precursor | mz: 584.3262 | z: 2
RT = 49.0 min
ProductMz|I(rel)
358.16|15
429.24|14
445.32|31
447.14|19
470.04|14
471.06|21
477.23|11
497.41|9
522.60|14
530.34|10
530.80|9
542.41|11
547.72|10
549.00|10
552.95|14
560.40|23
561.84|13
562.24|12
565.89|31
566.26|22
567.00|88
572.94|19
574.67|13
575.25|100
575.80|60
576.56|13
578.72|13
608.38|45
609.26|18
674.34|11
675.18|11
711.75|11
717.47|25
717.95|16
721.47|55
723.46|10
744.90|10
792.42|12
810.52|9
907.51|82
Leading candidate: LFSVLYSNPK, probability 99%
Mods: none
Elemental formula: C56H86N12O15
Calculated mass: 1166.6336 Da
Precursor error: +3.7 ppm
Matched intensity: 46%
Bond coverage: 5 of 9
Observed mass: 1166.638 Da
Stretches of unproven order: L1-F2, S3-V4, N8-K10
Interpreted peaks: y3 = 358.16 | y4 = 445.32 | y5 = 608.38 | y6 = 721.47 | y8 = 907.51 | b5 = 560.40 | b6 = 723.46 | b7 = 810.52 | b4-H2O = 429.24 | b5-H2O = 542.41 | b7-H2O = 792.42 | parent-H2O²⁺ = 575.25 | y5 iso1 = 609.26

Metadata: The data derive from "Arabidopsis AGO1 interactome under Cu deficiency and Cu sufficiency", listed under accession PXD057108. Taxon: Arabidopsis thaliana. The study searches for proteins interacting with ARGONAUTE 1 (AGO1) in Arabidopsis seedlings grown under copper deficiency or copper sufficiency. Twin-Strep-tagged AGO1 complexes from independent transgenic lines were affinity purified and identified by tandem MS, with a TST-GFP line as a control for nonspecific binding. Recorded for this sample: strain: Col-0; material: seedlings; time: 12 days growth; extract: Strep-Tactin affinity purification of TST-AGO1 complexes. The peptides come from proteins digested with trypsin. Acquisition details: instrument Orbitrap Fusion, fragmentation CID. The fragment scans are low resolution (about ±0.5 m/z).